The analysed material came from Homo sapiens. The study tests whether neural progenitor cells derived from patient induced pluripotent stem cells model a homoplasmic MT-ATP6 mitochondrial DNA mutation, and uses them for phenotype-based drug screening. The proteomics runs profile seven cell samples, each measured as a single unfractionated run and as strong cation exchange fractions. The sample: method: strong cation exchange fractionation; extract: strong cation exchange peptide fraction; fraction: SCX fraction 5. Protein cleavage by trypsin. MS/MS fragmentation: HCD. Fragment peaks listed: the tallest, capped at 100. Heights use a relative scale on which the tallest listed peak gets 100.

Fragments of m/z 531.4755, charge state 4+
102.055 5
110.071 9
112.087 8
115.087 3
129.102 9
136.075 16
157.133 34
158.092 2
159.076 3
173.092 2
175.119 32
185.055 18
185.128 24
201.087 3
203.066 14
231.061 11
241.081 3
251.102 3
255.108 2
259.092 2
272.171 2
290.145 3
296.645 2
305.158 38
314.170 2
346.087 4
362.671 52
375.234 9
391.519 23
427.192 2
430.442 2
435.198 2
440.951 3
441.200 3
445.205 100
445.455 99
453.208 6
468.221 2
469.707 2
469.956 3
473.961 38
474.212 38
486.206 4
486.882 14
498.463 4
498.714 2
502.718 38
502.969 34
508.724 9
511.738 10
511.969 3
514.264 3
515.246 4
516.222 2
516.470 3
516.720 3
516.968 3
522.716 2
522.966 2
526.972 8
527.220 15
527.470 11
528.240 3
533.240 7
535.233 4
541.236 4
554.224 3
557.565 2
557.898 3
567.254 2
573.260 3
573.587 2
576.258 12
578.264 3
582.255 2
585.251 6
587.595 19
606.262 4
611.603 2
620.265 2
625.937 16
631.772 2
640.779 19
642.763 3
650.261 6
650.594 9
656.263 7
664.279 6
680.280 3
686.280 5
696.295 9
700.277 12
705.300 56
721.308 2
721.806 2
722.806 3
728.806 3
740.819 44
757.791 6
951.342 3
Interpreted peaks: 175.119 y1, 290.145 y2, 453.208 y3, 305.158 y4++, 362.671 y5++, 427.192 y6++, 508.724 y7++, 391.519 y8+++, 486.882 y12+++, 445.205 y14++++, 473.961 y15++++, 502.718 y16++++, 231.061 b2, 346.087 b3, 951.342 b9, 554.224 b10++, 700.277 b12++, 757.791 b13++, 557.565 b14+++, 650.261 b16+++, 158.092 y1-NH3, 435.198 y3-H2O, 296.645 y4-NH3++, 578.264 y8-NH3++, 664.279 y10-NH3++, 721.308 y12-NH3++, 203.066 a2, 526.972 precursor-H2O++++, 527.220 precursor-NH3++++, 102.055 Imm-E, 112.087 Imm-R-NH3, 136.075 Imm-Y, 445.455 y14++++ 13C, 474.212 y15++++ 13C, 502.969 y16++++ 13C, 527.470 precursor-NH3++++ 13C, 557.898 b14+++ 13C, 650.594 b16+++ 13C, 721.806 y12-NH3++ 13C
Peptide matches:
1. DDDYRGGGDRYEDRYDR: secure, 99%
PTMs: none
Precursor error: -0.3 ppm
Share of listed intensity explained: 61%
Organism: Homo sapiens
Observed mass: 2121.873 Da
Residues whose order the peaks leave open: Y4-R5, G6-D9